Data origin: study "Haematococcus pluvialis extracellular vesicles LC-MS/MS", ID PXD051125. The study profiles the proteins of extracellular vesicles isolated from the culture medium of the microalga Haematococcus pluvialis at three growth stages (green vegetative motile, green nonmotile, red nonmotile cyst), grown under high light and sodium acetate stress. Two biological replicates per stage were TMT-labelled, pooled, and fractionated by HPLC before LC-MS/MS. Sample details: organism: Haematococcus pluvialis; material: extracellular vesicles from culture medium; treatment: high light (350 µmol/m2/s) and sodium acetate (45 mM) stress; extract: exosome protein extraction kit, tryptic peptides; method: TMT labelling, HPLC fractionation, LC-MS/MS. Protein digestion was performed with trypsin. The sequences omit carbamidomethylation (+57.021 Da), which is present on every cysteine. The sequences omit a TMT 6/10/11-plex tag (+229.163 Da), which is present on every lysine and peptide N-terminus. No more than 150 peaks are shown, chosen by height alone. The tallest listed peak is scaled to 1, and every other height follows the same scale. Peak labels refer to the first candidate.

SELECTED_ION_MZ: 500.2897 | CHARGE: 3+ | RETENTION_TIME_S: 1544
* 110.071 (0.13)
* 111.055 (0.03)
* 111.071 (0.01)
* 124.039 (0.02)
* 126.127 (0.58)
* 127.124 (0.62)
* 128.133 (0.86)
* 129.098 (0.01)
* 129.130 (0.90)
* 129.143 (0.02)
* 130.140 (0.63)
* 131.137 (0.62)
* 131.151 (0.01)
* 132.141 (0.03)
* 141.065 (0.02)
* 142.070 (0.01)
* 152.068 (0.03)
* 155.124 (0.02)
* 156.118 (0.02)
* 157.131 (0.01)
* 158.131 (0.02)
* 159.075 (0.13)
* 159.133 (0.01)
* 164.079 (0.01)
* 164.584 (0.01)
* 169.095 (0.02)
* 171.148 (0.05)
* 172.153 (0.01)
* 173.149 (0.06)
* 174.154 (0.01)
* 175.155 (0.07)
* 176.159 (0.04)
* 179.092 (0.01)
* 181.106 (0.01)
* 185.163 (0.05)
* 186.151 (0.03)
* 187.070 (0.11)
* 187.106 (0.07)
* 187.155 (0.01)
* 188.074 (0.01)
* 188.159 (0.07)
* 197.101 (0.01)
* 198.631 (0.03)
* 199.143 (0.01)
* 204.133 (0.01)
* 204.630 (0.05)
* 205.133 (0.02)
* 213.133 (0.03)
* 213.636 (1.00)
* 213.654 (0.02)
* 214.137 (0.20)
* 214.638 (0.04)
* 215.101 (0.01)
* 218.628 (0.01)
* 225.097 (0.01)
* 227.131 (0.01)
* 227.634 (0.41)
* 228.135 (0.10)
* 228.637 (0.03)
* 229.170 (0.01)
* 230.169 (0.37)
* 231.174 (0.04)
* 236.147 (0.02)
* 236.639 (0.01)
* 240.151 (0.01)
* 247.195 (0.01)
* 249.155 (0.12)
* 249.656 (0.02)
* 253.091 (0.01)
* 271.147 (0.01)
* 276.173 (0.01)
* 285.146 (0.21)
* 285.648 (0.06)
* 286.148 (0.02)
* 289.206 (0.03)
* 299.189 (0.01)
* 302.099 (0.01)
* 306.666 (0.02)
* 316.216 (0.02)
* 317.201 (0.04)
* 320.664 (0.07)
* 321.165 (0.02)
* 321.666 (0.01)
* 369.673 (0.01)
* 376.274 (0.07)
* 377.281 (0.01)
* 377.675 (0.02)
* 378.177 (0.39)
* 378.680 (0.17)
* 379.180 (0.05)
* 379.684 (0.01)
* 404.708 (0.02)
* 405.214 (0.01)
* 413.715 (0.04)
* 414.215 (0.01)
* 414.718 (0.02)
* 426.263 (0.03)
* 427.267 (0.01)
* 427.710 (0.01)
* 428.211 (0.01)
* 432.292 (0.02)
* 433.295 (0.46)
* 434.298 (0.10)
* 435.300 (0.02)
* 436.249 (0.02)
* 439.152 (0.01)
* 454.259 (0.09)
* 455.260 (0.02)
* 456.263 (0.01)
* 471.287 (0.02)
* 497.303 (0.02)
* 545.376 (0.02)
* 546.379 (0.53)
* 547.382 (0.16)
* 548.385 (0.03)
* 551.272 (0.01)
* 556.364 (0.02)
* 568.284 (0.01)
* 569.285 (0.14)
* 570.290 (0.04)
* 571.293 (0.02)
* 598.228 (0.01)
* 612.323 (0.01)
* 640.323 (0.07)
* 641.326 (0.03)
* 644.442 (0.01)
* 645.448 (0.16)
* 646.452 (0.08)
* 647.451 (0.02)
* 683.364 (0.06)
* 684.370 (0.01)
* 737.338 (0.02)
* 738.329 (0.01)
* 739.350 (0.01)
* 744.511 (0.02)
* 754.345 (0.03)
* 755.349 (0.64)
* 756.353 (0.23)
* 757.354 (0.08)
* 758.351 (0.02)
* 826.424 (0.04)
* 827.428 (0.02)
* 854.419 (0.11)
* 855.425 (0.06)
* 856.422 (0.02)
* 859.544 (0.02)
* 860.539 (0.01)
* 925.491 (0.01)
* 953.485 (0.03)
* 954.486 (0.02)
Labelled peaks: 376.274 [y1], 433.295 [y2], 546.379 [y3], 645.448 [y4], 744.511 [y5], 859.544 [y6], 317.201 [b1], 454.259 [b2], 227.634 [b2²⁺], 569.285 [b3], 285.146 [b3²⁺], 640.323 [b4], 320.664 [b4²⁺], 755.349 [b5], 378.177 [b5²⁺], 854.419 [b6], 427.710 [b6²⁺], 953.485 [b7], 436.249 [b2-H2O], 218.628 [b2-H2O²⁺], 551.272 [b3-H2O], 737.338 [b5-H2O], 289.206 [a1], 426.263 [a2], 826.424 [a6], 925.491 [a7], 159.075 [int(DA-CO)], 171.148 [int(VV-CO)], 187.070 [int(DA)], 187.106 [int(DV-CO)], 199.143 [int(VV)], 215.101 [int(DV)], 225.097 [int(HD-CO)], 253.091 [int(HD)], 302.099 [int(DAD)], 439.152 [int(HDAD)], 110.071 [H immonium], 230.169 [intact tag], 126.127 [tag reporter], 127.124 [tag reporter], 128.133 [tag reporter], 129.130 [tag reporter], 129.143 [tag reporter], 130.140 [tag reporter], 131.137 [tag reporter], 131.151 [tag reporter], 132.141 [tag reporter M+1], 172.153 [int(VV-CO) M+1], 188.074 [int(DA) M+1], 228.135 [b2²⁺ M+1], 228.637 [b2²⁺ M+2], 231.174 [intact tag M+1], 285.648 [b3²⁺ M+1], 286.148 [b3²⁺ M+2], 321.165 [b4²⁺ M+1], 321.666 [b4²⁺ M+2], 377.281 [y1 M+1], 378.680 [b5²⁺ M+1], 379.180 [b5²⁺ M+2], 379.684 [b5²⁺ M+3], 427.267 [a2 M+1], 428.211 [b6²⁺ M+1], 434.298 [y2 M+1], 435.300 [y2 M+2], 455.260 [b2 M+1], 456.263 [b2 M+2], 547.382 [y3 M+1], 548.385 [y3 M+2], 570.290 [b3 M+1], 571.293 [b3 M+2], 641.326 [b4 M+1], 646.452 [y4 M+1], 647.451 [y4 M+2], 756.353 [b5 M+1], 757.354 [b5 M+2], 758.351 [b5 M+3], 827.428 [a6 M+1], 855.425 [b6 M+1], 856.422 [b6 M+2], 954.486 [b7 M+1]
First choice: SHDADVVLGK - confident, 99%
Mods: only the fixed ones
Calculated mass: 1497.8557 Da
Precursor error: -5.6 ppm
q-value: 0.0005
Order not shown by the fragments: none